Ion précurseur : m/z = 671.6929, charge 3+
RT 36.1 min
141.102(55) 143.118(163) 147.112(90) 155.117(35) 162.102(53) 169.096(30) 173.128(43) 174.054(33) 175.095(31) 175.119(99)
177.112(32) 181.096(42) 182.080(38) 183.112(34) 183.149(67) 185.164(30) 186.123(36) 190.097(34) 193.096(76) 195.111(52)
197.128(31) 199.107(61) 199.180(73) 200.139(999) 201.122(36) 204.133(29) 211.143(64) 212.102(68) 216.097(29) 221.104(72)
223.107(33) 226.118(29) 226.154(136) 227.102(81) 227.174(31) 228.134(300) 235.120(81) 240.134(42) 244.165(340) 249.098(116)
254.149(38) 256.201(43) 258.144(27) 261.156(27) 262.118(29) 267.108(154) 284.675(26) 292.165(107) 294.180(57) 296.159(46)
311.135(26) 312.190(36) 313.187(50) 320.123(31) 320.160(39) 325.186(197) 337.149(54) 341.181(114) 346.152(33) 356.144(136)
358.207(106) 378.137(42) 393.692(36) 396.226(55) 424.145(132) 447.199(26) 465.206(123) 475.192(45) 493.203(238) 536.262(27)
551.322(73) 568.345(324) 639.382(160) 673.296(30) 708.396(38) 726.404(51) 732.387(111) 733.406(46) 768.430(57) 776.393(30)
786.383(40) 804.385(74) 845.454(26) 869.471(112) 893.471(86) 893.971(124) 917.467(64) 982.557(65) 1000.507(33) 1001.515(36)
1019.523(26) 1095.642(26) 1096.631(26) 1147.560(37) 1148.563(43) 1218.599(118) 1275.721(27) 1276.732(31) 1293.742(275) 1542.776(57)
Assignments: 147.112 -> y1 +K, 244.165 -> y2 +P, 358.207 -> y3 +N, 568.345 -> y5 +PL, 284.675 -> y5²⁺, 639.382 -> y6 +A, 768.430 -> y7 +E, 869.471 -> y8 +T, 982.557 -> y9 +L, 1095.642 -> y10 +L, 1293.742 -> y12 +PT, 893.471 -> y16²⁺, 228.134 -> b2 +(+57.02)-VA, 325.186 -> b3 +P, 1542.776 -> b14, 226.154 -> y2-H2O, 341.181 -> y3-NH3, 551.322 -> y5-NH3, 1275.721 -> y12-H2O, 200.139 -> a2, 141.102 -> int. AP-CO, 169.096 -> int. AP, 181.096 -> int. PT-H2O, 183.149 -> int. PL-CO, 199.107 -> int. PT, 199.180 -> int. LL-CO, 211.143 -> int. PL, 212.102 -> int. NP, 227.102 -> int. PE, 227.174 -> int. LL, 235.120 -> int. HP, 249.098 -> int. EH-H2O, 267.108 -> int. EH, 294.180 -> int. PTL-H2O, 312.190 -> int. PTL, 356.144 -> int. PEE, 396.226 -> int. APLN, 465.206 -> int. EHPT, 493.203 -> int. PEEH, 893.971 -> y16²⁺ M+1, 1276.732 -> y12-H2O M+1
Leading candidate: (+57.02)-VAPEEHPTLLTEAPLNPK, probability 75%; alternatively another sequence or form, probability 25%
Precursor neutral mass: 2012.057 Da

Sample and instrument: Proteolysis: trypsin. Fragmentation: HCD.